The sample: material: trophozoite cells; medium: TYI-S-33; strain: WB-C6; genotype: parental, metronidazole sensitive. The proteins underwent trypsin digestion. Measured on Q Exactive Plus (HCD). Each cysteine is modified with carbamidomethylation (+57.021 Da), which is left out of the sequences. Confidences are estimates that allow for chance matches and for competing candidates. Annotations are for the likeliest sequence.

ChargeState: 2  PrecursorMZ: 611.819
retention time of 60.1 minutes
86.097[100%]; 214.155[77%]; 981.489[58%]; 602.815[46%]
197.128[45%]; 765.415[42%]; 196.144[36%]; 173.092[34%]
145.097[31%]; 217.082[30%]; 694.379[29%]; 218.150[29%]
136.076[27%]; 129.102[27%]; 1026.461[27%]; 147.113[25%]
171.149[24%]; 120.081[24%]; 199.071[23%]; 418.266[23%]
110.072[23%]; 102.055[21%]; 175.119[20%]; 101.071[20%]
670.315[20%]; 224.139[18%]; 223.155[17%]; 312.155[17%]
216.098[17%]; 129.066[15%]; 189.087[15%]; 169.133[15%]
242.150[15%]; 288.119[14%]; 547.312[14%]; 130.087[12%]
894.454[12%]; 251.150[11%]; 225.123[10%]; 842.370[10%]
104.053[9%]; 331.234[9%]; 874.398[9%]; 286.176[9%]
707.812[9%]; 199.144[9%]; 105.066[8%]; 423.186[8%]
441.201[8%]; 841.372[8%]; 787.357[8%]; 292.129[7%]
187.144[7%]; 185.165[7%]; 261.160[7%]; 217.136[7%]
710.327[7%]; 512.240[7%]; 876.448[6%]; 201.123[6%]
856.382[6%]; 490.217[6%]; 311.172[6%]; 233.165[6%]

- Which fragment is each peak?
  147.11: y1 +K
218.15: y2 +A
331.23: y3 +I
418.27: y4 +S
547.31: y5 +E
694.38: y6 +F
765.42: y7 +A
894.45: y8 +E
981.49: y9 +S
242.15: b2 +QI
129.10: y1-H2O
130.09: y1-NH3
201.12: y2-NH3
876.45: y8-H2O
224.14: b2-H2O
225.12: b2-NH3
311.17: b3-H2O
312.16: b3-NH3
441.20: b4-NH3
512.24: b5-NH3
787.36: b7-H2O
874.40: b8-H2O
101.07: a1
214.16: a2
602.82: prec-H2O++
189.09: int SE-CO
199.07: int SE-H2O
217.08: int SE
288.12: int SEA
86.10: imm(L/I)
102.06: imm(E)
120.08: imm(F)

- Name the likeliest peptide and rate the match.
  * QISEAFESIAK [0.99]

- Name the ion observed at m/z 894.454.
  Assignment for m/z 894.454: y8, i.e. the last 8 residues (EAFESIAK), charge 1+.